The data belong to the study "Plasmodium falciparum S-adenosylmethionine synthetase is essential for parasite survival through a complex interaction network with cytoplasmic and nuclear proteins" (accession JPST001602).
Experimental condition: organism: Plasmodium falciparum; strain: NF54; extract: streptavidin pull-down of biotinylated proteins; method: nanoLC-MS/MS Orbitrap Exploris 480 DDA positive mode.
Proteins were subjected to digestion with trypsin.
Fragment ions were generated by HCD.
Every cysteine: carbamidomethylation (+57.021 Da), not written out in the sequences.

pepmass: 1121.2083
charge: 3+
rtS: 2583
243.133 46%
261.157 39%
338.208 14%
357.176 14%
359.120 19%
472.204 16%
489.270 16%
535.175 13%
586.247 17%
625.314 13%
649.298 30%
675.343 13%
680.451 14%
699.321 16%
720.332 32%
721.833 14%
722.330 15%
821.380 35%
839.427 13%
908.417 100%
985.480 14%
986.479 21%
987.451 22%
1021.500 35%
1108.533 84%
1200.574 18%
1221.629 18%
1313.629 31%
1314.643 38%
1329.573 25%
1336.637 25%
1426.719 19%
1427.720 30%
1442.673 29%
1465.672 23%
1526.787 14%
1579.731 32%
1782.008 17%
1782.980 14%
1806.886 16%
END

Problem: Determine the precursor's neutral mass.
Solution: From (m/z − 1.00728) × 3 we get 3360.603 Da.

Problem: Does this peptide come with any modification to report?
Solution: None to report.

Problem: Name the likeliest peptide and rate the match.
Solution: ELIEGTNDDLDNLLNLNEDISISTACDINK - very high, 99%

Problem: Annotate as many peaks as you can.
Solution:
* 908.417 = y8
* 1108.533 = y10
* 243.133 = b2
* 261.157 = y2
* 821.380 = y7
* 1021.500 = y9
* 720.332 = y6
* 1579.731 = y14
* 649.298 = y5
* 1442.673 = b13
* 1336.637 = y12
* 1329.573 = b12
* 1465.672 = y13
* 359.120 = internal NED
* 1221.629 = y11
* 1806.886 = y16
* 489.270 = y4
* 472.204 = internal LNED
* 357.176 = internal LNE
* 338.208 = b3-H2O
* 625.314 = b6-H2O

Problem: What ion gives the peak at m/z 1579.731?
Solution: What appears at m/z 1579.731 is y14, namely the last 14 residues (NEDISISTACDINK), charge 1+.

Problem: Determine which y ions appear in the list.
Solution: y2, y4, y5, y6, y7, y8, y9, y10, y11, y12, y13, y14 and y16.

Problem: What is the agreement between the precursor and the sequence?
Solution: The error is +4.5 ppm, given a calculated m/z of 1121.2032.